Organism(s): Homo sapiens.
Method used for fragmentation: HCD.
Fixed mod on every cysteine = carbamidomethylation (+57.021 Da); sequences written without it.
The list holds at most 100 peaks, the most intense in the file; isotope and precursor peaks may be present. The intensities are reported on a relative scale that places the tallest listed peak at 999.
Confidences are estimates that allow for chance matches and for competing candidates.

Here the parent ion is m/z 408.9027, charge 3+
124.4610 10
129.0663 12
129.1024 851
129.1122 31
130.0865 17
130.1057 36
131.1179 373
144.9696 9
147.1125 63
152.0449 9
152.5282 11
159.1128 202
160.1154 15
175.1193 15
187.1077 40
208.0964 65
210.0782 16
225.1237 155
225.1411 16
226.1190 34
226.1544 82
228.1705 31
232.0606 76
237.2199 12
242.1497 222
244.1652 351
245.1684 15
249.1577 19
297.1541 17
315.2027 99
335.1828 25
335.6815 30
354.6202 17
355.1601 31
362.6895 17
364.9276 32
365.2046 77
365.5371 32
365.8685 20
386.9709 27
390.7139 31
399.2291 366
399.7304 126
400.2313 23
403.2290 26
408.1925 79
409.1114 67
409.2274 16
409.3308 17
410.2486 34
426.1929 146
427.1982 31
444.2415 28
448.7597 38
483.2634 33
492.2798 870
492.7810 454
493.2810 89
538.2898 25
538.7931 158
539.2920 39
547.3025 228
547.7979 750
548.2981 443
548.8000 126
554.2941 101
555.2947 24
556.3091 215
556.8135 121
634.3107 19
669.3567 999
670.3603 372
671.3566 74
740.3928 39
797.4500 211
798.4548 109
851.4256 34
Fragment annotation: 147.1125 -> y1 +K; 244.1652 -> y2 +P; 315.2027 -> y3 +A; 444.2415 -> y4 +E; 669.3567 -> y6 +PQ; 335.1828 -> y6++; 797.4500 -> y7 +K; 399.2291 -> y7++; 448.7597 -> y8++ +V; 492.2798 -> y9++ +S; 556.3091 -> y10++ +Q; 242.1497 -> b2 +LQ; 129.1024 -> y1-H2O; 130.0865 -> y1-NH3; 226.1544 -> y2-H2O; 554.2941 -> y5-H2O; 390.7139 -> y7-NH3++; 547.3025 -> y10-H2O++; 547.7979 -> y10-NH3++; 225.1237 -> b2-NH3; 403.2290 -> prec-NH3+++; 159.1128 -> internal-SV-CO; 187.1077 -> internal-SV; 226.1190 -> internal-PQ; 228.1705 -> internal-VK; 355.1601 -> internal-PQE; 130.1057 -> y1-H2O iso1; 160.1154 -> internal-SV-CO iso1; 245.1684 -> y2 iso1; 399.7304 -> y7++ iso1; 400.2313 -> y7++ iso2; 492.7810 -> y9++ iso1; 493.2810 -> y9++ iso2; 548.2981 -> y10-NH3++ iso1; 548.8000 -> y10-NH3++ iso2; 555.2947 -> y5-H2O iso1; 556.8135 -> y10++ iso1; 670.3603 -> y6 iso1; 798.4548 -> y7 iso1
Suggested sequence: LQSVKPQEAPK
Estimated probability: 0.99
Chemical formula: C54H93N15O17 | Calculated mass: 1223.6874 Da | Precursor error: -0.9 ppm | Share of listed intensity explained: 82% | Backbone bonds with an ion: 9 of 10 | Protein: G-patch domain and KOW motifs-containing protein (GPKOW, Q92917) | Taxon: Homo sapiens | Order taken from the database: P6-Q7